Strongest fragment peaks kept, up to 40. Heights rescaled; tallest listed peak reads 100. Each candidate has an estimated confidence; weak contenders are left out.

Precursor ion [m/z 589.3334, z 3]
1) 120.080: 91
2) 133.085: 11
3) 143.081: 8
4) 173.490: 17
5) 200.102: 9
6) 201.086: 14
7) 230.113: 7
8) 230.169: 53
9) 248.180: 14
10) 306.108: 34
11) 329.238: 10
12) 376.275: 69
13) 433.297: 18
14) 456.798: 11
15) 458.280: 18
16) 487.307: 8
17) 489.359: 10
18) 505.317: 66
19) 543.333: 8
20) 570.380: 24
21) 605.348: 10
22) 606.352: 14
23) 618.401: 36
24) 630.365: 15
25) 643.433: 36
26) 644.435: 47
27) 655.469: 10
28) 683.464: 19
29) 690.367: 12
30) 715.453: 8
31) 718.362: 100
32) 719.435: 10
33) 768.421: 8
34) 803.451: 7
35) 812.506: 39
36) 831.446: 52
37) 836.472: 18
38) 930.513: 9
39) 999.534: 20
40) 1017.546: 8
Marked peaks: {"376.28": "y1 +K[+229.1629]", "505.32": "y2 +E", "618.40": "y3 +L", "836.47": "y5 +SM", "329.24": "b1 +[+229.1629]-V", "458.28": "b2 +E", "718.36": "b4 +ME", "831.45": "b5 +I", "930.51": "b6 +V", "1017.55": "b7 +S", "487.31": "y2-H2O", "999.53": "b7-H2O", "690.37": "a4", "803.45": "a5", "230.17": "cleaved tag"}
Ranking:
1) [+229.1629]-VEMEIVSMLEK[+229.1629] (99%)
Modifications: a TMT 6/10/11-plex tag on the N-terminus and a TMT 6/10/11-plex tag on K11
Chemical formula: C72[13C]8H138N14[15N]2O23S2
Calculated mass: 1764.9771 Da
Error: +0.7 ppm
Explained intensity: 50%
Bond coverage: 9 of 10
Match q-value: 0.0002

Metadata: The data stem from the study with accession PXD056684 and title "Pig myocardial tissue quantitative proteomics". The sample is from Sus scrofa domesticus. Sample details: strain: Large White; material: myocardial tissue. Proteolysis was carried out with trypsin. Instrument = Orbitrap Fusion; fragmentation = HCD.